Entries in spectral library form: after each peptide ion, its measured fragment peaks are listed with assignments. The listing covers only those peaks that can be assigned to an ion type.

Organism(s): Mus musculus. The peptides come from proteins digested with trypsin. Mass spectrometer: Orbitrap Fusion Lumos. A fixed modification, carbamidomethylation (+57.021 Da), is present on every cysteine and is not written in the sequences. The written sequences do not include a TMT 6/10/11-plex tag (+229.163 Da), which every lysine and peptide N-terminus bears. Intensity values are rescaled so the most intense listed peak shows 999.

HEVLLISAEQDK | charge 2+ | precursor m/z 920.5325
229.12   17 int EV
230.17   999 tag ion
339.23   144 a1
342.20   39 int EVL
367.23   331 b1
376.28   560 y1
455.29   31 int EVLL
468.28   111 a2
491.30   122 y2
496.27   619 b2
567.34   123 a3
595.34   590 b3
602.34   32 y3-NH3
619.36   158 y3
680.43   58 a4
708.42   624 b4
748.40   100 y4
793.51   69 a5
819.44   112 y5
821.51   489 b5
888.46   24 y6-H2O
906.47   346 y6
906.60   32 a6
934.59   155 b6
1003.61   78 b7-H2O
1019.56   223 y7
1021.62   54 b7
1074.65   35 b8-H2O
1132.64   206 y8
1221.70   41 b9
1245.72   138 y9
1344.79   121 y10
1464.79   89 b11
1473.83   104 y11
Confidence in the match: 99%